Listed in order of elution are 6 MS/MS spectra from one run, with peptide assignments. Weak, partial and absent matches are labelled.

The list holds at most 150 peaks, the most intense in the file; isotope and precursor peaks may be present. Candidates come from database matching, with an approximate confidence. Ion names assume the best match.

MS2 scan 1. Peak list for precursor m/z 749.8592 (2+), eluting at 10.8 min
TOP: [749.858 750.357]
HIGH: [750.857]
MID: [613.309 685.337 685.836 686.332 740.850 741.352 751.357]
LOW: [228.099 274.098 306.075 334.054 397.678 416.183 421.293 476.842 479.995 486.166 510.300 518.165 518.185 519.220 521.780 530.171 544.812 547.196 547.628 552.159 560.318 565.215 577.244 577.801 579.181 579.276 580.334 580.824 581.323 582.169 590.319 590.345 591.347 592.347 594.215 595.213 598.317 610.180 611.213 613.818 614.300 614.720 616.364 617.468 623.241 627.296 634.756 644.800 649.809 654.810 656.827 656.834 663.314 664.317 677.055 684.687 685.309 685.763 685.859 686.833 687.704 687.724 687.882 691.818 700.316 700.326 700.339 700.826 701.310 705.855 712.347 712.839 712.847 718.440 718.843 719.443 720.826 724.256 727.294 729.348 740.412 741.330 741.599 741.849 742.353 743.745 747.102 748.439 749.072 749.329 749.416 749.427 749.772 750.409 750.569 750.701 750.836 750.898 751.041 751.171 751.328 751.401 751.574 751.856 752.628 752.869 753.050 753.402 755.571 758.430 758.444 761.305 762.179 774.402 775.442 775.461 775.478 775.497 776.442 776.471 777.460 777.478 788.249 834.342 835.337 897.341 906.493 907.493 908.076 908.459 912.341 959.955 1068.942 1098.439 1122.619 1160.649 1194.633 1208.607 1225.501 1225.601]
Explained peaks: no ion series assigned
Candidate peptides: no reliable match
Measured neutral mass: 1497.704 Da

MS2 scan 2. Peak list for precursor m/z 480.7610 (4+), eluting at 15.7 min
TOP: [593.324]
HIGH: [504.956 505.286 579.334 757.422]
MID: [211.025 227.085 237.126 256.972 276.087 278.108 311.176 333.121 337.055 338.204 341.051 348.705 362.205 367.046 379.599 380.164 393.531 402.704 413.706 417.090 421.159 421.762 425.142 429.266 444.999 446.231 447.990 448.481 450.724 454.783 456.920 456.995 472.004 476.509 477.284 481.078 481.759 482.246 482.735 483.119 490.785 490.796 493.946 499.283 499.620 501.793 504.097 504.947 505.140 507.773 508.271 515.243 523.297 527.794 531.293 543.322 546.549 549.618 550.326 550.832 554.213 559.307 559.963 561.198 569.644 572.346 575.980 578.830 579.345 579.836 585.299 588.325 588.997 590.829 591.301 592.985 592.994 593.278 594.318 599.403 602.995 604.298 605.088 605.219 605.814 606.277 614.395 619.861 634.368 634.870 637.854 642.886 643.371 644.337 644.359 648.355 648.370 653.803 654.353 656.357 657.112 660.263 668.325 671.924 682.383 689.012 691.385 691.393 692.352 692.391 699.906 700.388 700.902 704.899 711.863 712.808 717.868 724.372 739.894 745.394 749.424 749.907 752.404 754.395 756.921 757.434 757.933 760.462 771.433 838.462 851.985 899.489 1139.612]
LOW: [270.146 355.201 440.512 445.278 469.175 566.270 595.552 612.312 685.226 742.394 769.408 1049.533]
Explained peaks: no ion series assigned
Candidate peptides: not identified
Measured neutral mass: 1919.015 Da

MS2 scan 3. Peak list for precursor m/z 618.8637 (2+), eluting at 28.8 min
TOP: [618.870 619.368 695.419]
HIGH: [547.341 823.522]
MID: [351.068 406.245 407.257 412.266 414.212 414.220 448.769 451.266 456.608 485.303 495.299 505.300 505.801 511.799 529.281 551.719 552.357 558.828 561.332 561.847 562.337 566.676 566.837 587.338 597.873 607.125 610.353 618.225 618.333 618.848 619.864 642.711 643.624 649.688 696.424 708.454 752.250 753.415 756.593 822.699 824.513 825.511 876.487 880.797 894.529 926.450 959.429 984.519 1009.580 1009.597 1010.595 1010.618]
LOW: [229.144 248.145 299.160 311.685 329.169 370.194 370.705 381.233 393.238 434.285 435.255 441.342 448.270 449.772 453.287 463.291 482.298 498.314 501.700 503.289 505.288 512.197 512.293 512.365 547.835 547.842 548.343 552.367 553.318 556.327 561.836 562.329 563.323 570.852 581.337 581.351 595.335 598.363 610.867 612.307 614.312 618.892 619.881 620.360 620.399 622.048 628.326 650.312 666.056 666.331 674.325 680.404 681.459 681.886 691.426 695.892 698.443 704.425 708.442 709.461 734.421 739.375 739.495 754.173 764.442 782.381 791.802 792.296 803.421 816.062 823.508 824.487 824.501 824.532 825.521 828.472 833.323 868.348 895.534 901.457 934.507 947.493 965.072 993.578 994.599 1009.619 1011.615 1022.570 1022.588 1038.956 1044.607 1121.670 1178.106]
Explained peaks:
* 598.363 = y5
* 695.419 = y6 +P
* 823.508 = y7 +K
* 412.266 = y7^2
* 1009.597 = y8 +W
* 505.300 = y8^2
* 561.847 = y9^2 +L
* 414.212 = b3 +NLW
* 1022.588 = b8
* 511.799 = b8^2
* 1121.670 = b9 +V
* 561.332 = b9^2
* 581.337 = y5-17
* 503.289 = b8-17^2
* 994.599 = a8
* 610.353 = precursor-17^2
* 561.836 = b9^2 iso1
* 696.424 = y6 iso1
* 1010.595 = y8 iso1
Candidate peptides:
#1 NLWKPRLNVP, almost certain, 98%
Modifications: none
Molecular formula: C58H93N17O13
Precursor error: -0.8 ppm
Measured neutral mass: 1235.713 Da
Residues whose order the peaks leave open: R6-N8

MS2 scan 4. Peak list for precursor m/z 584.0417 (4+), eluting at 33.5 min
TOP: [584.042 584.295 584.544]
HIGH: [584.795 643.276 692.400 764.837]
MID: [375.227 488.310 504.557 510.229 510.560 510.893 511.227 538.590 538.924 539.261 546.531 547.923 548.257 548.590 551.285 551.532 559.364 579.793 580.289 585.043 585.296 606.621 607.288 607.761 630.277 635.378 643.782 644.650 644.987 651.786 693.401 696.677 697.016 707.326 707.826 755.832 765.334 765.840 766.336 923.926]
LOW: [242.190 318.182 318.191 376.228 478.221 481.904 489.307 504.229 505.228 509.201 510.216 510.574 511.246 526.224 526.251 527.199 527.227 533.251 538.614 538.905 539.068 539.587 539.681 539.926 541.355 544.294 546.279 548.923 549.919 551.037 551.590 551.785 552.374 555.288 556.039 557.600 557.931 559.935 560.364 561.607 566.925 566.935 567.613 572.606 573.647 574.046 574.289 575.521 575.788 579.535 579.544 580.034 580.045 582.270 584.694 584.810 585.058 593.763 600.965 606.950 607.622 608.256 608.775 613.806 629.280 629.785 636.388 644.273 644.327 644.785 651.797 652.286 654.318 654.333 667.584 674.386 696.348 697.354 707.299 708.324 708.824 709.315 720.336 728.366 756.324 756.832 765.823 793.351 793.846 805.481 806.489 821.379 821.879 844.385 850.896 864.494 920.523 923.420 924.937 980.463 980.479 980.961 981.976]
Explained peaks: no ion series assigned
Candidate peptides: no peptide assigned
Measured neutral mass: 2332.138 Da

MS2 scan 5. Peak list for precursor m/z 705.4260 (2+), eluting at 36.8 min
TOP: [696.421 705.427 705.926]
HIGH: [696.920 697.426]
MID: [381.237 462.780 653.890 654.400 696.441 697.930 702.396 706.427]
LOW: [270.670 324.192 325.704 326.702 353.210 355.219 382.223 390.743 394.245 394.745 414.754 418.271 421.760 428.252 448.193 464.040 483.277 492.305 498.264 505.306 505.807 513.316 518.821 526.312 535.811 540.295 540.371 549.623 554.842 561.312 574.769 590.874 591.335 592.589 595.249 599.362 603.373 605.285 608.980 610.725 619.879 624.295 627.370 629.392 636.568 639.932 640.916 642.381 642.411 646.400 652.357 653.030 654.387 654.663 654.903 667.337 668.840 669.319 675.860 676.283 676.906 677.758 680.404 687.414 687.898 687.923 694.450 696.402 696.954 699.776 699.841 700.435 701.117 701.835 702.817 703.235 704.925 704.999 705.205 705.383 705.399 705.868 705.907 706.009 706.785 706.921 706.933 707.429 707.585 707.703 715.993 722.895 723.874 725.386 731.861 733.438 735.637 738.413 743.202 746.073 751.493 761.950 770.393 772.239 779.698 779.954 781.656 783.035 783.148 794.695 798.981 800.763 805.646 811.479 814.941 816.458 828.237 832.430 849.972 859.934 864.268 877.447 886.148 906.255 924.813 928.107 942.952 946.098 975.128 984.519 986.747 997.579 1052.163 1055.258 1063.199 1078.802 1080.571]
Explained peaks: no ion series assigned
Candidate peptides: unassigned
Measured neutral mass: 1408.837 Da

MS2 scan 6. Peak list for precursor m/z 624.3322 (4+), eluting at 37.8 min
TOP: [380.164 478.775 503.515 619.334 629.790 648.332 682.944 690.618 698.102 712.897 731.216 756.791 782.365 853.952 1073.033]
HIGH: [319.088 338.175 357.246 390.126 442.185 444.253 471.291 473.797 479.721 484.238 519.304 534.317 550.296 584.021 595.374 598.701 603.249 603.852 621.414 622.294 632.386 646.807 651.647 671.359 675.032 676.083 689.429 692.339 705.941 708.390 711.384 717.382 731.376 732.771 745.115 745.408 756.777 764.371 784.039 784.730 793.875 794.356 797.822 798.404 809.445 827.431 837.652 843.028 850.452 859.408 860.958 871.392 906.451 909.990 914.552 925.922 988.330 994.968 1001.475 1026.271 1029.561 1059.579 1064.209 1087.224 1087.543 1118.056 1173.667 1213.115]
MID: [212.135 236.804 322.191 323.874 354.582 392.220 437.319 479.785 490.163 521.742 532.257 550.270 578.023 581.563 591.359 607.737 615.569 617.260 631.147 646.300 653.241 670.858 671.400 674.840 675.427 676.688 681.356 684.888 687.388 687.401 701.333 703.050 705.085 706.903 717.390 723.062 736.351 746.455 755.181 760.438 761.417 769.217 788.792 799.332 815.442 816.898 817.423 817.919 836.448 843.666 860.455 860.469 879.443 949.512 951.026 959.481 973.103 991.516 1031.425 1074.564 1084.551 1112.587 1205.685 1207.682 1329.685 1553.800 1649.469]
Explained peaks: no ion series assigned
Candidate peptides: not identified
Measured neutral mass: 2493.300 Da

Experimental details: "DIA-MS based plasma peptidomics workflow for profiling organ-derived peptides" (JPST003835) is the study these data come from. The sample was taken from Mus musculus. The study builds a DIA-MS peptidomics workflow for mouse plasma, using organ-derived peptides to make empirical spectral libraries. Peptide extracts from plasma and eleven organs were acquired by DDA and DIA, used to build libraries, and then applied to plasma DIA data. Conditions of this sample: material: liver; extract: endogenous peptide extract. Undigested sample; no protease applied. Acquisition instrument: timsTOF HT.